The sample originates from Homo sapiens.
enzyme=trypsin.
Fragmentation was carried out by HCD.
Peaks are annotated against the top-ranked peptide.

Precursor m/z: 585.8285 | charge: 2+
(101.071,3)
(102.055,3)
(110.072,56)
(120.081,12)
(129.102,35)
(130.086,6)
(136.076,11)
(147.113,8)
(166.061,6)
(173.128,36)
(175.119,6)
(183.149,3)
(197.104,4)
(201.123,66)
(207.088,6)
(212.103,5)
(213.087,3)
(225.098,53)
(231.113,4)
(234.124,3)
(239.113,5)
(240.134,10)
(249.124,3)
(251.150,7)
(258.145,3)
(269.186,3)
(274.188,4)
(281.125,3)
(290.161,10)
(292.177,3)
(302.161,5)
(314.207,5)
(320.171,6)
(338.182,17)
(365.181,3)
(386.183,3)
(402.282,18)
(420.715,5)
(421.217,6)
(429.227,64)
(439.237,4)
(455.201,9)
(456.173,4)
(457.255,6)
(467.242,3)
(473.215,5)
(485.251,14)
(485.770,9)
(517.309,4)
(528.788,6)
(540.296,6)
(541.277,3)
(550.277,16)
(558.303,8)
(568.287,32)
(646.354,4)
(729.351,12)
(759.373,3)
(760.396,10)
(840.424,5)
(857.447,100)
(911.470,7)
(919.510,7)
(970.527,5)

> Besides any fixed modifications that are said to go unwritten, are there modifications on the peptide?
No modifications to list.

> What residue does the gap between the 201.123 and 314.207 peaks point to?
The step is 113.084; leucine or isoleucine (L/I) has residue mass 113.084 and matches it.

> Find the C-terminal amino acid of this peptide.
K (lysine).

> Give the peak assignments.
{"147.11": "y(1)", "402.28": "y(3)", "517.31": "y(4)", "646.35": "y(5)", "760.40": "y(6)", "857.45": "y(7)", "429.23": "y(7)++", "970.53": "y(8)", "485.77": "y(8)++", "201.12": "b(2)", "314.21": "b(3)", "129.10": "y(1)-H2O", "130.09": "y(1)-NH3", "840.42": "y(7)-NH3", "420.72": "y(7)-NH3++", "173.13": "a(2)", "212.10": "int PN", "456.17": "int PNED", "102.06": "immonium E"}

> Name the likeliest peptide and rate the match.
{"SLIPNEDVRK": "99%"}